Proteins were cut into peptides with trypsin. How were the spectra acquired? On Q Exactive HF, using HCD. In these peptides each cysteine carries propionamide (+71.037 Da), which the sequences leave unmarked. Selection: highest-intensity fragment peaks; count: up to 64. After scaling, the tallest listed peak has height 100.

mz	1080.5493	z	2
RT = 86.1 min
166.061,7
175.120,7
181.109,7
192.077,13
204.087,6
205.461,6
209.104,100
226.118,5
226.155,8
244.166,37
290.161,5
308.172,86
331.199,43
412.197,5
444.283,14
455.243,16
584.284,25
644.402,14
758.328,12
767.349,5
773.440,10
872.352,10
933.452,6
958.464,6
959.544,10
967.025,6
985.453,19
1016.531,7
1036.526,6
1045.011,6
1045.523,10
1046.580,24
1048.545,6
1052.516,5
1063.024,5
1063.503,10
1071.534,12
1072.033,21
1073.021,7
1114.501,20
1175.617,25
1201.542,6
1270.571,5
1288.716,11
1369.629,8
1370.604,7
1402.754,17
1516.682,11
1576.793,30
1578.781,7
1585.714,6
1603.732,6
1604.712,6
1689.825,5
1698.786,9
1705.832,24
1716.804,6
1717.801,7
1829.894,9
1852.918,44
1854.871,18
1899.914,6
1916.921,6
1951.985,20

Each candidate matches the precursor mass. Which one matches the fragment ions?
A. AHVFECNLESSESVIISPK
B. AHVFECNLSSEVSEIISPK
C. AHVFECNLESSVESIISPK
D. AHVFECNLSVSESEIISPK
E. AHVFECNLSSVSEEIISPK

(C)

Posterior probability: 90%
Peak identities: a2 at 181.11, b2 at 209.10, y2-H2O at 226.16, y2 at 244.17, b3-H2O at 290.16, b3 at 308.17, y3 at 331.20, y4 at 444.28, b4 at 455.24, b5 at 584.28, y6 at 644.40, b6 at 758.33, y7 at 773.44, y9 at 959.54, b8 at 985.45, y18++ at 1045.01, y10 at 1046.58, p-H2O++ at 1071.53, p-NH3++ at 1072.03, b9 at 1114.50, y11 at 1175.62, b10 at 1201.54, b11-H2O at 1270.57, y12 at 1288.72, b12-H2O at 1369.63, b12-NH3 at 1370.60, y13 at 1402.75, b13 at 1516.68, y14 at 1576.79, b14-H2O at 1585.71, b14 at 1603.73, b15-H2O at 1698.79, y15 at 1705.83, b15 at 1716.80, b15 M+1 at 1717.80, b16 at 1829.89, y16 at 1852.92, b17-NH3 at 1899.91, b17 at 1916.92, y17 at 1951.99